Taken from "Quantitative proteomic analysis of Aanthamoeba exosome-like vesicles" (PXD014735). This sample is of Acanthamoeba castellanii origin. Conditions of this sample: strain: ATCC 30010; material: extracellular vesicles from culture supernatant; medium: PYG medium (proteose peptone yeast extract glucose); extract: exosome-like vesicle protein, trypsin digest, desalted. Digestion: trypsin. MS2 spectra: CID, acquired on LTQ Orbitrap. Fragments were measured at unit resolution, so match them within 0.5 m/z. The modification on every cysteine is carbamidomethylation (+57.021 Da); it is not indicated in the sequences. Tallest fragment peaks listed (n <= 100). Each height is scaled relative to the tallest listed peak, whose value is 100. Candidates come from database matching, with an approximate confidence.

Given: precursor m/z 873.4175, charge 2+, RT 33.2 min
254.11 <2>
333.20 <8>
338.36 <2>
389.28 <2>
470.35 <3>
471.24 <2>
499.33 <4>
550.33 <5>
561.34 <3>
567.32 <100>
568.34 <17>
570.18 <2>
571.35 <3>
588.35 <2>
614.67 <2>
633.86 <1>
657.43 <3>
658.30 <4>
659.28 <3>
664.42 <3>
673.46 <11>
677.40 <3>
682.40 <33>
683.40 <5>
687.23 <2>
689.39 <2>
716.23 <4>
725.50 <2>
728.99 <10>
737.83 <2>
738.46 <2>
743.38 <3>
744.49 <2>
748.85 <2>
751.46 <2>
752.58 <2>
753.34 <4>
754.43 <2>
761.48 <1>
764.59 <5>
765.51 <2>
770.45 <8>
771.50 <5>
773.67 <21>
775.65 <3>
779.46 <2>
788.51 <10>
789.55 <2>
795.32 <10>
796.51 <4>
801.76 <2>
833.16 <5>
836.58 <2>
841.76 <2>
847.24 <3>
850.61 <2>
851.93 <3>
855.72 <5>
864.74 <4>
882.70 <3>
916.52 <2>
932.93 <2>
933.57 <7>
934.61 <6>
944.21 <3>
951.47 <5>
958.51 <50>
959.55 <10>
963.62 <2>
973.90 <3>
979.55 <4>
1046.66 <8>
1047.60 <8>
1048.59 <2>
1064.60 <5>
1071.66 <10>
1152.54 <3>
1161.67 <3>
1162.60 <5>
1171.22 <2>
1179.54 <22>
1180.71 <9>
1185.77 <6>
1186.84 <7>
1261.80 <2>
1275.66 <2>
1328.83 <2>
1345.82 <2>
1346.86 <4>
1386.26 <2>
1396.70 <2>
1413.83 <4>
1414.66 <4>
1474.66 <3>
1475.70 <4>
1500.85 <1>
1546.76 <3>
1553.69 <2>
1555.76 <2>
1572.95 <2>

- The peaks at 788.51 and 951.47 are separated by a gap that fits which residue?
  The gap is 162.96, which matches tyrosine (Y), residue mass 163.06.

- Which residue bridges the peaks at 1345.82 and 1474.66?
  Here the gap is 128.84, a match for glutamate (E) with its residue mass of 129.04.

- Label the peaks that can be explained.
  333.20 → y3 +SAR
470.35 → y4 +H
567.32 → y5 +P
682.40 → y6 +D
795.32 → y7 +L
958.51 → y8 +Y
1071.66 → y9 +I
1185.77 → y10 +N
1345.82 → y11 +C
673.46 → y11^2
1474.66 → y12 +E
773.67 → y13^2 +A
561.34 → b5
788.51 → b7 +NI
951.47 → b8 +Y
1064.60 → b9 +L
1179.54 → b10 +D
1413.83 → b12 +PH
550.33 → y5-NH3
728.99 → y12-H2O^2
657.43 → b6-H2O
658.30 → b6-NH3
770.45 → b7-H2O
933.57 → b8-H2O
1046.66 → b9-H2O
1161.67 → b10-H2O
1162.60 → b10-NH3
568.34 → y5 isotope
683.40 → y6 isotope
789.55 → b7 isotope
796.51 → y7 isotope
959.55 → y8 isotope
1180.71 → b10 isotope
1414.66 → b12 isotope

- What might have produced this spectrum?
  TVAECNIYLDPHSAR, 0.99

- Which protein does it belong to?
  Inosineuridine preferring nucleoside hydrolase family protein (ACA1_101060, L8GG65), residues 196 to 210.

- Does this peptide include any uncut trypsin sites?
  Zero.

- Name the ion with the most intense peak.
  You are looking at y5 at m/z 567.32, which corresponds to the last 5 residues (PHSAR), charge 1+.

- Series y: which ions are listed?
  y3, y4, y5, y6, y7, y8, y9, y10, y11, y12 and y13.